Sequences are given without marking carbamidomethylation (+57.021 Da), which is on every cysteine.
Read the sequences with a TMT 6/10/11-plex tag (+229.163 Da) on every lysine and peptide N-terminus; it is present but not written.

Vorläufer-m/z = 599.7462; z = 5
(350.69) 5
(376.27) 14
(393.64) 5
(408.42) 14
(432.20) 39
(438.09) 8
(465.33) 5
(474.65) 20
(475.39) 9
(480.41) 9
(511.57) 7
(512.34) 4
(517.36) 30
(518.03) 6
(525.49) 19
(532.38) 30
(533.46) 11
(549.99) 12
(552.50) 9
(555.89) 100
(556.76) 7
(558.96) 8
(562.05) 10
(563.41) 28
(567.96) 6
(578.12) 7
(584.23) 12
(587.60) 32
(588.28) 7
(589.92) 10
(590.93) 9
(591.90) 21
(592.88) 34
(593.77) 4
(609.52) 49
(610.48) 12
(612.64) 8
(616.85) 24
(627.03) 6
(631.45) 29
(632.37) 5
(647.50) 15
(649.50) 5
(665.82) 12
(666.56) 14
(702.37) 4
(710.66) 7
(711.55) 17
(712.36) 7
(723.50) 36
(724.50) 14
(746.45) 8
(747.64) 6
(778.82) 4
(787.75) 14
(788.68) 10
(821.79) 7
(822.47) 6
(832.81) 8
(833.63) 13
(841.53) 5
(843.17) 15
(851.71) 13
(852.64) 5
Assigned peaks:
* 376.27 = y1
* 475.39 = y2
* 532.38 = y3
* 631.45 = y4
* 746.45 = y5
* 552.50 = y6 2+
* 609.52 = y7 2+
* 723.50 = y9 2+
* 851.71 = y11 2+
* 408.42 = b3 2+
* 589.92 = b6 2+
* 647.50 = b7 2+
* 711.55 = b8 2+
* 517.36 = b9 3+
* 832.81 = b10 2+
* 555.89 = b10 3+
* 525.49 = b5 2+ or y10 3+
* 533.46 = y3 isotope
* 632.37 = y4 isotope
Likeliest peptide: DLKPHEDQQDINKDVGVK (prob. 99%)
Modifications: only the fixed ones; Calculated mass: 2993.6957 Da; Backbone bonds with an ion: 13 of 17; Source protein: Erbin (ERBIN, Q96RT1); Species: Homo sapiens; Measured neutral mass: 2993.695 Da; Order taken from the database: D1-K3, P4-E6

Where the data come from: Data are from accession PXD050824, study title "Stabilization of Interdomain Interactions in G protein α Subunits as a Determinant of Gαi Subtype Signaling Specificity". Sample species: Homo sapiens. The protein sample was treated with trypsin for digestion. MS/MS on Orbitrap Fusion, fragmentation by CID. Fragment m/z values are accurate only to about 0.5.